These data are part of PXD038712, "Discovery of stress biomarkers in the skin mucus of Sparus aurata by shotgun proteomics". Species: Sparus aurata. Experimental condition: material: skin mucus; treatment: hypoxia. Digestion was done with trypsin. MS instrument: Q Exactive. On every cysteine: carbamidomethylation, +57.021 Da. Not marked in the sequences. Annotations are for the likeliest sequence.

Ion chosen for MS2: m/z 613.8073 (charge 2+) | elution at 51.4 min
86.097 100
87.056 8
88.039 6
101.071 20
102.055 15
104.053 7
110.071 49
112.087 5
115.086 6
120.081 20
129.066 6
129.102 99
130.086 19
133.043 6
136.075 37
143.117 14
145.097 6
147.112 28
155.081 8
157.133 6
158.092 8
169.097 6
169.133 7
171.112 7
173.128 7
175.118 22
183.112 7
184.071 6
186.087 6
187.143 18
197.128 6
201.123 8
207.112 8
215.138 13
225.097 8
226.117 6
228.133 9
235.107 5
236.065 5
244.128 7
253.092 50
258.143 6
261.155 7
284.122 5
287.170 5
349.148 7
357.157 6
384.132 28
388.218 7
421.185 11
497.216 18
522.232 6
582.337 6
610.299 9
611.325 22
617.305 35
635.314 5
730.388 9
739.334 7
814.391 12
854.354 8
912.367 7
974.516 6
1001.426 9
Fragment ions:
m/z 86.097: imm(L/I)
m/z 87.056: imm(N)
m/z 88.039: a1
m/z 104.053: imm(M)
m/z 110.071: imm(H)
m/z 129.102: y1-H2O
m/z 130.086: y1-NH3
m/z 133.043: imm(C(cam))
m/z 147.112: y1
m/z 169.133: int. PV-CO
m/z 197.128: int. PV
m/z 225.097: a2
m/z 244.128: y2-NH3
m/z 253.092: b2
m/z 261.155: y2
m/z 357.157: int. PVC
m/z 384.132: b3
m/z 421.185: y3
m/z 497.216: b4
m/z 610.299: b5
m/z 617.305: y5
m/z 730.388: y6
m/z 974.516: y8
Match: DHMLIPVCNK, probability 99%
Modifications: only the fixed ones
Chemical formula: C52H87N15O15S2
Monoisotopic mass: 1225.5947 Da
Precursor mass error: +4.3 ppm
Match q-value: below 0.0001
Taxon: Sparus aurata
Measured neutral mass: 1225.600 Da
Order taken from the database: D1-H2, P6-V7